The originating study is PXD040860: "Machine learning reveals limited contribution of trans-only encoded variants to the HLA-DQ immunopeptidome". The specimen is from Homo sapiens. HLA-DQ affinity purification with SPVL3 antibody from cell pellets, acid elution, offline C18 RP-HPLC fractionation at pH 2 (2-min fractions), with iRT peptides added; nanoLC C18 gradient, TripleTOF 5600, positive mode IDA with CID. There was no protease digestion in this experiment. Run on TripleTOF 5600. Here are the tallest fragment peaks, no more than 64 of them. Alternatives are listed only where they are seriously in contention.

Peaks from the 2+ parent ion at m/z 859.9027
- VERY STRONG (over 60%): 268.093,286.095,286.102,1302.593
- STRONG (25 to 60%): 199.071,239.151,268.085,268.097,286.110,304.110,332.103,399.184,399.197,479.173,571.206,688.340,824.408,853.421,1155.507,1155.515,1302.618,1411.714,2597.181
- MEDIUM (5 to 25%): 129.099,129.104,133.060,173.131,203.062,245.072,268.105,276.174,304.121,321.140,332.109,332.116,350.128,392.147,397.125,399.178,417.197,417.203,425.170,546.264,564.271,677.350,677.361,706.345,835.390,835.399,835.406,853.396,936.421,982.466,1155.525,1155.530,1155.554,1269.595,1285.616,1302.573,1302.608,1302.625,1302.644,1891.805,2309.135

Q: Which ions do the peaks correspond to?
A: 133.060 is y_1 +N | 321.140 is y_3 +TS | 677.350 is y_6 +KVE | 824.408 is y_7 +F | 1155.515 is y_10 +SDE | 1302.593 is y_11 +F | 304.110 is b_3 +DTS | 417.197 is b_4 +L | 564.271 is b_5 +F | 1269.595 is b_11 | 203.062 is y_2-17 | 936.421 is y_8-17 | 199.071 is b_2-18 | 286.102 is b_3-18 | 399.184 is b_4-18 | 546.264 is b_5-18 | 332.109 is int(SDE) | 350.128 is int(FSD) | 392.147 is int(DEF) | 479.173 is int(FSDE)

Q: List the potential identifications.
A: {"DTSLFSDEFKVETSN": "high"}

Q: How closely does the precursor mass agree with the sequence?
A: That is an error of +13.1 ppm, since the calculated m/z is 859.8914.

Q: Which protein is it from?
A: Disintegrin and metalloproteinase domain-containing protein 10 (ADAM10, O14672), residues 78 to 92.

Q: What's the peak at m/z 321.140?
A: m/z 321.140: y_3, the last 3 residues (TSN), charge 1+.

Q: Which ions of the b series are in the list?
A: b3, b4, b5 and b11.